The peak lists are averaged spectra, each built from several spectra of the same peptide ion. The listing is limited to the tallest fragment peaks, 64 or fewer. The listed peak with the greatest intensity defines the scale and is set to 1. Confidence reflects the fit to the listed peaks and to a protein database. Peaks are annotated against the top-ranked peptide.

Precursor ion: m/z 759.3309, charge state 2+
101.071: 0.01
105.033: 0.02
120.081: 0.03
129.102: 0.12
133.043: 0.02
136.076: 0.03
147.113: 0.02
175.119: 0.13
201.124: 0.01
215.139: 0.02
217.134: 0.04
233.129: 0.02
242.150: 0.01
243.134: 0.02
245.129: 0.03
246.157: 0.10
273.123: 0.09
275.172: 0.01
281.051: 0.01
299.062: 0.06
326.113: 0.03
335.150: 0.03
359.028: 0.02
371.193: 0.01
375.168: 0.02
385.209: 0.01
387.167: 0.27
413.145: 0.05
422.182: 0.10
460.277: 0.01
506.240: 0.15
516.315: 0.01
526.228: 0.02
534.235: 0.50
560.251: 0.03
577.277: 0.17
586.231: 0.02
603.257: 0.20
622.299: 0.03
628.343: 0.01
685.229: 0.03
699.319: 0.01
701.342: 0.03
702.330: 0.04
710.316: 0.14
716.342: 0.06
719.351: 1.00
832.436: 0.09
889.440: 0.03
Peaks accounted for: y1 = 175.119, y2 = 335.150, y3 = 422.182, y5 = 622.299, y6 = 719.351, y7 = 832.436, y6-H2O = 701.342, y6-NH3 = 702.330, y10-NH3(2+) = 560.251, internal PSLS = 385.209, C(cam) immonium = 133.043, Y immonium = 136.076
Match: MSYSC[Carbamidomethyl]GLPSLSC[Carbamidomethyl]R [99%]
Modifications: carbamidomethylation on C5 and carbamidomethylation on C12; Calculated monoisotopic mass: 1516.6473 Da; Matched intensity: 39%; Taxon: Homo sapiens

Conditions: This sample is of Homo sapiens origin. Ion dissociation was performed by HCD.